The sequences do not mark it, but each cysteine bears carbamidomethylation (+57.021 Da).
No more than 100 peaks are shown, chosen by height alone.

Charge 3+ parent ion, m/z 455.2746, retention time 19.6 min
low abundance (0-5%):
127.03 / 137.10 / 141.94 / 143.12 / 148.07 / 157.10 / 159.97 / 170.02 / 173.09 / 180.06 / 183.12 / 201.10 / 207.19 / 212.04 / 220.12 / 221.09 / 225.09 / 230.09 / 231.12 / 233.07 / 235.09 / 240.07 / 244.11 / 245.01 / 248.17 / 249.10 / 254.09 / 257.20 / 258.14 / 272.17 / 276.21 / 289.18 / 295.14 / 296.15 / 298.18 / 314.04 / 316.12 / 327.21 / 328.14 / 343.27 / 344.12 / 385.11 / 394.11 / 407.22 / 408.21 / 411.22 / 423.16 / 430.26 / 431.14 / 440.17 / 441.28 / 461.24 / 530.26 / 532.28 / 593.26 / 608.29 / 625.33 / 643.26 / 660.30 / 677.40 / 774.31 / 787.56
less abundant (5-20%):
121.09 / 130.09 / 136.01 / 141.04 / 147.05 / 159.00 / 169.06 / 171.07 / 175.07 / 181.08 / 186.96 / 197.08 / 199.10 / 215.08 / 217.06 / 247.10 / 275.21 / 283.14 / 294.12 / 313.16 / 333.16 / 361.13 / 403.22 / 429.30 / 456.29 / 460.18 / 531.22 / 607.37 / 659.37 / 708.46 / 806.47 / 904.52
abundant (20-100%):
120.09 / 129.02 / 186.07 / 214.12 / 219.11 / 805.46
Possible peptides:
- FVNVVPTFGKKK: almost certain, 99%
Modified residues: none; Formula: C66H106N16O15; Calculated monoisotopic mass: 1362.8024 Da; Precursor error: -0.3 ppm; Bond coverage: 8 of 11; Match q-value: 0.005
Matched peaks:
120.09 imm(F)
129.02 y1-H2O
219.11 a2
805.46 y7
403.22 y3
147.05 y1
806.47 y7 iso1
361.13 b3
607.37 y5
275.21 y2
708.46 y6
247.10 b2
333.16 a3
608.29 y5 iso1

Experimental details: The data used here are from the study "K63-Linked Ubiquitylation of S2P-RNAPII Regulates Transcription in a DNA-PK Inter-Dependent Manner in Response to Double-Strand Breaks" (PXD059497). The sample derives from Homo sapiens. Conditions of this sample: strain: U2OS; material: cell lysate immunoprecipitate; treatment: untreated control; antibody: control IgG; extract: immunoprecipitation, on-bead digestion. Enzymatic digestion was performed using trypsin. Spectra were recorded on Orbitrap Fusion Lumos using HCD fragmentation. Fragment m/z values are accurate only to about 0.5.